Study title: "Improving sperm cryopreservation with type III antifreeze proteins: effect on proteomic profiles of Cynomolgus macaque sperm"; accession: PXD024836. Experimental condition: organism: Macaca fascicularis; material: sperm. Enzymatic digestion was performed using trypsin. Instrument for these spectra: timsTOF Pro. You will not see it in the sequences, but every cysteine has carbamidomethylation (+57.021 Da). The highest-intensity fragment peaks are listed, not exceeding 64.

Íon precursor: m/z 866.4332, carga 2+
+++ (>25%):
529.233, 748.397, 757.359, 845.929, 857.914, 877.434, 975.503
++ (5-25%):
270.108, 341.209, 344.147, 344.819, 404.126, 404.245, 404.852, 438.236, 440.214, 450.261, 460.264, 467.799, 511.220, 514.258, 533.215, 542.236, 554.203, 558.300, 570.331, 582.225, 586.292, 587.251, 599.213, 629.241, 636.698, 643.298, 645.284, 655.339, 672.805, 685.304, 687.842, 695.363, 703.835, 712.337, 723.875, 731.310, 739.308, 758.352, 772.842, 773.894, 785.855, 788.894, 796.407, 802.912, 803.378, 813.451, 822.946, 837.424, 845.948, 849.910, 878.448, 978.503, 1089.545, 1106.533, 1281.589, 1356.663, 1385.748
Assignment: K(+43.01)DQVELVENMVTVGK
Chance of being right: 0.35
Other contenders: other, 0.65
Measured neutral mass: 1730.852 Da
Peak identities:
404.245	y4
748.397	y7
877.434	y8
514.258	b4
643.298	b5
270.108	b2-NH3